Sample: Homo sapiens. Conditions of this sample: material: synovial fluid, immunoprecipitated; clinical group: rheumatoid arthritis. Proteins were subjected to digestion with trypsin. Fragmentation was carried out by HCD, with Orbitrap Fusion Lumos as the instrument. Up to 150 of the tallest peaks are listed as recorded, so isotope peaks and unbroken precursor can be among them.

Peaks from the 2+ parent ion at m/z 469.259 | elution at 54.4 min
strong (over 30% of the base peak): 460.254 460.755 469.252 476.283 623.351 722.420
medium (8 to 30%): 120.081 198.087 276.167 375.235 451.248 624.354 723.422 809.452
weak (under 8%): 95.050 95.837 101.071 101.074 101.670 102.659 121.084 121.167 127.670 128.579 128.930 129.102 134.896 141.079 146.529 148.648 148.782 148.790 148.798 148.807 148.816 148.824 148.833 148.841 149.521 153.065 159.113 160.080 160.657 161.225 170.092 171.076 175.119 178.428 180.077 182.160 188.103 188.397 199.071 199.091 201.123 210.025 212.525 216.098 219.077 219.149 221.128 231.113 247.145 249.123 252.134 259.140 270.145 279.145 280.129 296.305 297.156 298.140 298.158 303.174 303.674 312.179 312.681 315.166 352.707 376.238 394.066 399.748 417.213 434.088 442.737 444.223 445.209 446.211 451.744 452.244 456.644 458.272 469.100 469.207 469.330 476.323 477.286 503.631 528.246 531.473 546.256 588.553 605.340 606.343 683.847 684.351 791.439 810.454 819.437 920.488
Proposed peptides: {"QSVFTVTR": 0.99}
Calculated mass: 936.5029 Da
Explained intensity: 77%
Backbone bonds with an ion: 7 of 7
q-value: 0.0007
From protein: Complement C1q subcomponent subunit C (C1QC, P02747)
Protein positions: 119-126
Protein's organism: Homo sapiens
Cleavage: one end was not made by the enzyme
Order taken from the database: none
What each peak is:
- y1, 175.12
- y2, 276.17
- y3, 375.24
- y4, 476.28
- y5, 623.35
- y5²⁺, 312.18
- y6, 722.42
- y7, 809.45
- b2, 216.10
- b3, 315.17
- y2-NH3, 259.14
- y4-H2O, 458.27
- y5-H2O, 605.34
- y5-H2O²⁺, 303.17
- y6-H2O²⁺, 352.71
- y7-H2O, 791.44
- b2-H2O, 198.09
- b2-NH3, 199.07
- b3-H2O, 297.16
- b3-NH3, 298.14
- b4-H2O, 444.22
- b4-NH3, 445.21
- b5-NH3, 546.26
- a1, 101.07
- a2, 188.10
- p-H2O²⁺, 460.25
- TV internal, 201.12
- VF-CO internal, 219.15
- FT-CO internal, 221.13
- FT-H2O internal, 231.11
- VF internal, 247.15
- FT internal, 249.12
- imm F, 120.08
- imm F 13C, 121.08
- b2-H2O 13C, 199.09
- b3-H2O 13C, 298.16
- y5-H2O²⁺ 13C, 303.67
- y5²⁺ 13C, 312.68
- y3 13C, 376.24
- b4-NH3 13C, 446.21
- p-H2O²⁺ 13C, 460.76
- y4 13C, 477.29
- y5-H2O 13C, 606.34
- y5 13C, 624.35
- y6 13C, 723.42
- y7 13C, 810.45